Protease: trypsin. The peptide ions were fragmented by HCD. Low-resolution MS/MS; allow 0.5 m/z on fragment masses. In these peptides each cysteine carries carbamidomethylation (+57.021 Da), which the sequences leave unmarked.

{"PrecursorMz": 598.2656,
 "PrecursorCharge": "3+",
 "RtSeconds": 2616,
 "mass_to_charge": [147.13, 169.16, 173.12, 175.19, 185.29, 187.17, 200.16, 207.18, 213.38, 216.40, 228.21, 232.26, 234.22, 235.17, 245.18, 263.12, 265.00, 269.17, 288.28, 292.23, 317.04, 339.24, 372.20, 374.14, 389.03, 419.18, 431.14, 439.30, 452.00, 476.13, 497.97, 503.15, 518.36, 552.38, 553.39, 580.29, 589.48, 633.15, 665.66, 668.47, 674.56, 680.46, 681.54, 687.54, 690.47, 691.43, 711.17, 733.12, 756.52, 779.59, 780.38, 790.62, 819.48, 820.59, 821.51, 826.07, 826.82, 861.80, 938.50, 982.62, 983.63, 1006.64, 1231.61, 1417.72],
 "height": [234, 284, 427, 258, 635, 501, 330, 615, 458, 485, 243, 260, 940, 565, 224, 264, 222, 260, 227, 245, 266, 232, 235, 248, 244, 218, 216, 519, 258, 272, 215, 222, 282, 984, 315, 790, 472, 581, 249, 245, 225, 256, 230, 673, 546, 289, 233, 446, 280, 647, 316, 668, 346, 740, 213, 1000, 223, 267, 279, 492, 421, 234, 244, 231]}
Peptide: AAADEAEEAVRSEDDSK (99%)
Elemental formula: C70H113N21O34
Theoretical neutral mass: 1791.7759 Da
Explained intensity: 22%
Bond coverage: 12 of 16
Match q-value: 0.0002
Identified fragments:
ion	m/z
y15++	826.07
y2+	234.22
y14++	790.62
y11++	633.15
y13++	733.12
y16++	861.80
y3++	175.19
y6+	680.46
b13++	665.66
y12++	668.47
y9+	1006.64
y1+	147.13